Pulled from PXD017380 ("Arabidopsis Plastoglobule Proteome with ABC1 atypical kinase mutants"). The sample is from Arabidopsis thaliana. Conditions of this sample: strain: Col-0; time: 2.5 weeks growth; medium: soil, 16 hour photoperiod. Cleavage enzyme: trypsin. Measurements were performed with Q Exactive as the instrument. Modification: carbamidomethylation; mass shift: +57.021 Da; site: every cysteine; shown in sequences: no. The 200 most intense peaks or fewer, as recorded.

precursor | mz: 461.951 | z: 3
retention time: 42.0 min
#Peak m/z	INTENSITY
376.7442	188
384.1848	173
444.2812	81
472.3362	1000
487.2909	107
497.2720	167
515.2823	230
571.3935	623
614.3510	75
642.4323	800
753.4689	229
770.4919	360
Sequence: LSNSLVQAVALLR
Confidence: good, 90%
Other candidates: nothing close
Modifications: none | Elemental formula: C61H110N18O18 | Bond coverage: 4 of 12 | Precursor neutral mass: 1382.831 Da
Labelled peaks:
- b_4-H2O, 384.18
- a_5, 487.29
- b_5-H2O, 497.27
- b_5, 515.28
- y_5, 571.39
- b_6, 614.35
- y_6, 642.43
- y_7-NH3, 753.47
- y_7, 770.49